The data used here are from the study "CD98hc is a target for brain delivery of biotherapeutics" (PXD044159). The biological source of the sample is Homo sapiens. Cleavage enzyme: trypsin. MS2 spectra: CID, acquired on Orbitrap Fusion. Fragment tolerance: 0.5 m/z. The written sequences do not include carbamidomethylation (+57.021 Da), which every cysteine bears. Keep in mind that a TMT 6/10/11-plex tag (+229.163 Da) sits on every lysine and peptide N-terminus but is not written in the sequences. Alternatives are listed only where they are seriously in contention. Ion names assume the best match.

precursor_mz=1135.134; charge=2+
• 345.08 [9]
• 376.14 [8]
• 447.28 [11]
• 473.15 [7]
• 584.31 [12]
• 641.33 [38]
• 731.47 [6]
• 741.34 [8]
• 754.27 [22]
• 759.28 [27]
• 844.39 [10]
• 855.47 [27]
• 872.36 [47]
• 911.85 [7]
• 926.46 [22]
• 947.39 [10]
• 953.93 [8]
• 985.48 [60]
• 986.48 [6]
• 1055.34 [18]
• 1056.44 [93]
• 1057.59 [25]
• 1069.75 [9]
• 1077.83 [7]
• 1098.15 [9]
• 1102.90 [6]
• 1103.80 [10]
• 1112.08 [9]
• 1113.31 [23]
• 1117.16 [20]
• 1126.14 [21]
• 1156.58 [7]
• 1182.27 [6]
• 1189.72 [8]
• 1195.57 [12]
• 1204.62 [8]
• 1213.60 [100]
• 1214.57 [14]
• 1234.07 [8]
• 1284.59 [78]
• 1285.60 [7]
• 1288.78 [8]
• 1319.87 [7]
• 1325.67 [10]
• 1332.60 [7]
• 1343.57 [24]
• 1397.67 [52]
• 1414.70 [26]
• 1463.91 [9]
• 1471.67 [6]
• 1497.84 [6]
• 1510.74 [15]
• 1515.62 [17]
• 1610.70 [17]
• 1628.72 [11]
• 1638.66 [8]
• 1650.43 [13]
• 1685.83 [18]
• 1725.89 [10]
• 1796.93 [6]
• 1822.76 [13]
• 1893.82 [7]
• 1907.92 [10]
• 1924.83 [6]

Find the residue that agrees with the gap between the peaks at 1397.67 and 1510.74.
Spacing 113.07 -> leucine or isoleucine (L/I), residue mass 113.08.

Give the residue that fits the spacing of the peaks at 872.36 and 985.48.
The distance between the peaks is 113.12, which fits the residue mass of leucine or isoleucine (L/I), 113.08.

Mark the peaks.
376.14: y1 +K, 447.28: y2 +A, 584.31: y3 +H, 641.33: y4 +G, 754.27: y5 +L, 855.47: y6 +T, 926.46: y7 +A, 1156.58: y9 +TE, 1213.60: y10 +G, 1284.59: y11 +A, 1397.67: y12 +L, 1510.74: y13 +L, 1725.89: y15 +SQ, 1796.93: y16 +A, 1924.83: y17 +Q, 345.08: b1 +D, 473.15: b2 +Q, 759.28: b5 +ASQ, 872.36: b6 +L, 985.48: b7 +L, 1056.44: b8 +A, 1214.57: b10 +GT, 1343.57: b11 +E, 1414.70: b12 +A, 1515.62: b13 +T, 1628.72: b14 +L, 1685.83: b15 +G, 1822.76: b16 +H, 911.85: b16++, 1893.82: b17 +A, 947.39: b17++, 1195.57: y10-H2O, 1907.92: y17-NH3, 953.93: y17-H2O++, 741.34: b5-H2O, 1325.67: b11-H2O, 1497.84: b13-H2O, 1610.70: b14-H2O, 731.47: a5, 844.39: a6, 1126.14: p-H2O++, 986.48: b7 M+1, 1057.59: b8 M+1, 1285.60: y11 M+1

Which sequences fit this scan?
DQASQLLAGTEATLGHAK
Estimated probability: 0.99

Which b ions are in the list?
b1, b2, b5, b6, b7, b8, b10, b11, b12, b13, b14, b15, b16 and b17.